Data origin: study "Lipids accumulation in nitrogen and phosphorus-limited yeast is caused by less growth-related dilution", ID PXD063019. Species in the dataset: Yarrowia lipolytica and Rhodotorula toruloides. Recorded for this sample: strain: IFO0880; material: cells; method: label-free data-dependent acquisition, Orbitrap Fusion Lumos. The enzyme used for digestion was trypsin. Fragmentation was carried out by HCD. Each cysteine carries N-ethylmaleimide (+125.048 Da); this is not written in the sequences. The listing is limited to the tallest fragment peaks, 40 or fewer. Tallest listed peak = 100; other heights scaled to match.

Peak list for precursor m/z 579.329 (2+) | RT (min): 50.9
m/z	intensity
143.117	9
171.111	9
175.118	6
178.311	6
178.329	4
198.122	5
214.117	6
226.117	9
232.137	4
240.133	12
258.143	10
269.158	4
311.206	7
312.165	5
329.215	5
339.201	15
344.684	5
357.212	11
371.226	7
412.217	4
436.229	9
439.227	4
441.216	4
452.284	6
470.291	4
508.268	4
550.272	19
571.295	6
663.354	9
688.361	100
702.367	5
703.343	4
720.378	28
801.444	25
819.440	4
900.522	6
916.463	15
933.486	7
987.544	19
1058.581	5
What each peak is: 175.118 is y1 | 688.361 is y6 | 344.684 is y6²⁺ | 801.444 is y7 | 987.544 is y9 | 1058.581 is y10 | 171.111 is b2 | 258.143 is b3 | 357.212 is b4 | 470.291 is b5 | 240.133 is b3-H2O | 339.201 is b4-H2O | 452.284 is b5-H2O | 143.117 is a2 | 329.215 is a4 | 371.226 is internal-ASVI
Candidates:
1) VASVIPLSSER (0.99)
Explained intensity: 59%
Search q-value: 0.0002
Residues the ladder does not order: P6-E10